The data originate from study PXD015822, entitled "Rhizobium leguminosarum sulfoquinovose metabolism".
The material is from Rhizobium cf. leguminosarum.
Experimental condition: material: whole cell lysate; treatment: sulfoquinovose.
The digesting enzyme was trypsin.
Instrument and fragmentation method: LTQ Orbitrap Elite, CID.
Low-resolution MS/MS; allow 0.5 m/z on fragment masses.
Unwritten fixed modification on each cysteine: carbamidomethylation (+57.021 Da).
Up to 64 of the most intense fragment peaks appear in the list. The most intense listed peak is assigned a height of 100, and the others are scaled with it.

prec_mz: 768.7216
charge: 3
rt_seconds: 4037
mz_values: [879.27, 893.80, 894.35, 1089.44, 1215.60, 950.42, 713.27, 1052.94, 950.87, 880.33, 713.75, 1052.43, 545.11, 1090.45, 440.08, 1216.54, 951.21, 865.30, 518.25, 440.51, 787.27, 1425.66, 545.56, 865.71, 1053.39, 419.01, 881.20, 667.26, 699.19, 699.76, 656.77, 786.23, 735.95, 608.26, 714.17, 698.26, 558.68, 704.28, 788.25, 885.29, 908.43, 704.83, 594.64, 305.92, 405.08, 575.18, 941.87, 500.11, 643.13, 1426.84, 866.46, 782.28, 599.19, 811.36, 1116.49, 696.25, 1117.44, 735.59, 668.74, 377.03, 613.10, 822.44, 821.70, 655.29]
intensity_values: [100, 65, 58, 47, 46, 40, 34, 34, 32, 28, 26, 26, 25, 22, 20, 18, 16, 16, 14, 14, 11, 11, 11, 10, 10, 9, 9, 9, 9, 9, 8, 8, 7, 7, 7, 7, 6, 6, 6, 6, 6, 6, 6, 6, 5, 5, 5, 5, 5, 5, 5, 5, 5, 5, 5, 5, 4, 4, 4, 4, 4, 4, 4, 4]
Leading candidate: VTGFLGSDNKPVPIPDYEAER
Assignment confidence: 0.99
Mods: none | Molecular formula: C103H158N26O34 | Calculated mass: 2303.1434 Da | Precursor mass error: -0.2 ppm | Explained intensity: 62% | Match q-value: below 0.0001 | Stretches of unproven order: V1-T2, G3-F4, S7-P11, Y17-R21
Annotated peaks:
405.08 → b4
440.08 → y7++
518.25 → b5
545.11 → y9++
558.68 → b11++
575.18 → b6
594.64 → y10++
608.26 → b12++
656.77 → b13++
667.26 → y5
698.26 → y12-H2O++
704.28 → b14-H2O++
713.27 → b14++
782.28 → y6
865.30 → y15++
879.27 → y7
880.33 → y7 13C
893.80 → y16++
950.42 → y17++
1052.94 → y19++
1089.44 → y9
1090.45 → y9 13C
1116.49 → b11
1215.60 → b12
1216.54 → b12 13C
1425.66 → b14
1426.84 → b14 13C